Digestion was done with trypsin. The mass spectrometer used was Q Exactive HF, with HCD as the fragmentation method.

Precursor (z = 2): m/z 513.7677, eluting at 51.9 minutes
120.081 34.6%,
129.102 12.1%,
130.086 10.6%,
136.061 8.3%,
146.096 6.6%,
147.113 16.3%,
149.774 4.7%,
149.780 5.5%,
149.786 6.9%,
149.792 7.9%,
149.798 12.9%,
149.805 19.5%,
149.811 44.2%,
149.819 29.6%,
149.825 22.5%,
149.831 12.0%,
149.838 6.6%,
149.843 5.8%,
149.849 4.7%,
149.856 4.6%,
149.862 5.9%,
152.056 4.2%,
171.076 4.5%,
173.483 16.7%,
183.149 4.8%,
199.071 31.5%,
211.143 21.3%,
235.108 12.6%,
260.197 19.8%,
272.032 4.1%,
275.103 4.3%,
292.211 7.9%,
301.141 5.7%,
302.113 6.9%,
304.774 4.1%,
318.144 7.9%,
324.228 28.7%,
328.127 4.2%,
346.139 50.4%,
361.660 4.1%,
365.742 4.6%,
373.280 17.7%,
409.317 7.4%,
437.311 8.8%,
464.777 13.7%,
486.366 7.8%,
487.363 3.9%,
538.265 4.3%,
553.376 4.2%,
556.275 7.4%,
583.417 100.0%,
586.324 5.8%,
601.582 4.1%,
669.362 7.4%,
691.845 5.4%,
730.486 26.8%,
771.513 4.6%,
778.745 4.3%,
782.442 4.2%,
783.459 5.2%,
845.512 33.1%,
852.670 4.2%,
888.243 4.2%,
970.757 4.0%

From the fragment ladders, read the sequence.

The precursor ion (m/z 513.7677, charge 2+) has a neutral mass of 1025.521 Da.

The y series is read from the C-terminus and starts from water plus a proton (19.018):
y1 147.113: +128.095 = K
y2 260.197: +113.084 = L/I
y3 373.280: +113.083 = L/I
y4 486.366: +113.086 = L/I
y5 583.417: +97.051 = P
y6 730.486: +147.069 = F
y7 845.512: +115.026 = D
How far from the last y ion to MH+? 181.02 = T(+79.97)

The matching peptide is T(+79.97)DFPLLLK; 1025.520 Da is its calculated mass. The mass differences alone cannot distinguish L from I.

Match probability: 99%
Labelled peaks:
- 120.081: imm. F
- 129.102: y1-H2O
- 130.086: y1-NH3
- 147.113: y1
- 183.149: int. PL-CO
- 199.071: b2-H3PO4
- 211.143: int. PL
- 260.197: y2
- 292.211: y5++
- 324.228: int. PLL
- 346.139: b3-H3PO4
- 373.280: y3
- 437.311: int. PLLL
- 464.777: precursor-H3PO4++
- 486.366: y4
- 556.275: b5-H3PO4
- 583.417: y5
- 669.362: b6-H3PO4
- 730.486: y6
- 782.442: b7-H3PO4
- 845.512: y7